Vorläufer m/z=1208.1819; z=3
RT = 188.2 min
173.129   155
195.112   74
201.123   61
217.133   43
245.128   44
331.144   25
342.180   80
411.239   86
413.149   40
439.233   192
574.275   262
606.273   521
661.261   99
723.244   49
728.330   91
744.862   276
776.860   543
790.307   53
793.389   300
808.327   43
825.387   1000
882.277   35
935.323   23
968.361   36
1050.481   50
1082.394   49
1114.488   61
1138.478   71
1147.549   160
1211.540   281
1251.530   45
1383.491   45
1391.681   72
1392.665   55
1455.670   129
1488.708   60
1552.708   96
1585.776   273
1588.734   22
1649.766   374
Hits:
1. TVSDC[Carbamidomethyl]C[Carbamidomethyl]PDFWDFC[Carbamidomethyl]LGIPPPFPPVQGC[Carbamidomethyl]M[Oxidation]HGGR, good, 90%
PTMs: carbamidomethylation on C5, carbamidomethylation on C6, carbamidomethylation on C13, carbamidomethylation on C26 and oxidation on M27; Calculated mass: 3621.5396 Da; Precursor error: -4.4 ppm; Matched intensity: 91%; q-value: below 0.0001; Residues the ladder does not order: T1-V2, S3-C6, P7-D8, W10-D11, F12-I16, P19-F20, P22-Q24, G25-R31
Marked peaks:
173.129   155 a2+
195.112   74 internal PP
201.123   61 b2+
217.133   43 internal PF-CO
245.128   44 internal PF
331.144   25 internal C[Carbamidomethyl]LG
342.180   80 internal PPF
411.239   86 ?
413.149   40 ?
439.233   192 internal PPPF
574.275   262 y11-CH4SO++
606.273   521 y11++
661.261   99 internal PDFWD
723.244   49 b6+
728.330   91 y13++
744.862   276 y14-CH4SO++
776.860   543 y14++
790.307   53 y7+
793.389   300 y15-CH4SO++
808.327   43 internal PDFWDF
825.387   1000 y15++
882.277   35 ?
935.323   23 b8+
968.361   36 ?
1050.481   50 ?
1082.394   49 b9+
1114.488   61 y10+
1138.478   71 ?
1147.549   160 y11-CH4SO+
1211.540   281 y11+
1251.530   45 ?
1383.491   45 b11+
1391.681   72 ?
1392.665   55 ?
1455.670   129 y13+
1488.708   60 y14-CH4SO+
1552.708   96 y14+
1585.776   273 y15-CH4SO+
1588.734   22 ?
1649.766   374 y15+

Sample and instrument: Species sampled: Mus musculus. Sample details: strain: conditionally immortalized mouse podocyte line; material: differentiated podocytes (cultured cells); treatment: dasatinib; dose: 2 µM; time: 1 h treatment; extract: phosphotyrosine immunoprecipitation, in-gel trypsin digest. Protease used: trypsin. Spectra were acquired on Q Exactive.